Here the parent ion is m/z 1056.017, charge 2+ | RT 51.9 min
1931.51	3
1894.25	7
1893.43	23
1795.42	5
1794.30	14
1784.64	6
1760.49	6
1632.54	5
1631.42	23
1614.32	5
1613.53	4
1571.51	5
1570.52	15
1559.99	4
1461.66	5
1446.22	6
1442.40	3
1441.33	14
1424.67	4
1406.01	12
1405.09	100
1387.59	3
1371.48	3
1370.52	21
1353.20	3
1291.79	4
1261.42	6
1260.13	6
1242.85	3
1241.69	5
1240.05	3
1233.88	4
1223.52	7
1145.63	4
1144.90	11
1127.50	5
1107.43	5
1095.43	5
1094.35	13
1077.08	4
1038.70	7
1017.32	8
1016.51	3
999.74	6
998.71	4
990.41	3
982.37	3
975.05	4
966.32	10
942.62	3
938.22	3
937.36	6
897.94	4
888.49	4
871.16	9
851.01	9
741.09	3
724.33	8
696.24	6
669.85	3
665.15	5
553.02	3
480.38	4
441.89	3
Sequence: NLVDVEAFEQDWNAYVAK, 99%
Modified residues: none
Matched intensity: 42%
Cleavages seen: 12 of 17
Identified fragments:
- y6, 665.15
- y7 +W, 851.01
- y8 +D, 966.32
- y9 +Q, 1094.35
- y10 +E, 1223.52
- y11 +F, 1370.52
- y12 +A, 1441.33
- y13 +E, 1570.52
- y15 +DV, 1784.64
- b4, 441.89
- b7 +VEA, 741.09
- b9 +FE, 1017.32
- b14, 1631.42
- b16 +YV, 1893.43
- b7-NH3, 724.33
- b8-NH3, 871.16
- b10-H2O, 1127.50
- b14-H2O, 1613.53
- y9 iso1, 1095.43
- y11 iso1, 1371.48
- y12 iso1, 1442.40
- y13 iso1, 1571.51
- b14 iso1, 1632.54
- b16 iso1, 1894.25

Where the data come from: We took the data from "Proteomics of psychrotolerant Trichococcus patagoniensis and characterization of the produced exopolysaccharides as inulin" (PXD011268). The material is from Trichococcus patagoniensis. Recorded for this sample: strain: DSM 18806T; material: cells; treatment: growth at 30 °C; extract: French press lysate, in-gel tryptic digest; fraction: gel slice a. Digestion was done with trypsin. Note that the data were acquired on LTQ Orbitrap with CID fragmentation. Fragment tolerance: 0.5 m/z.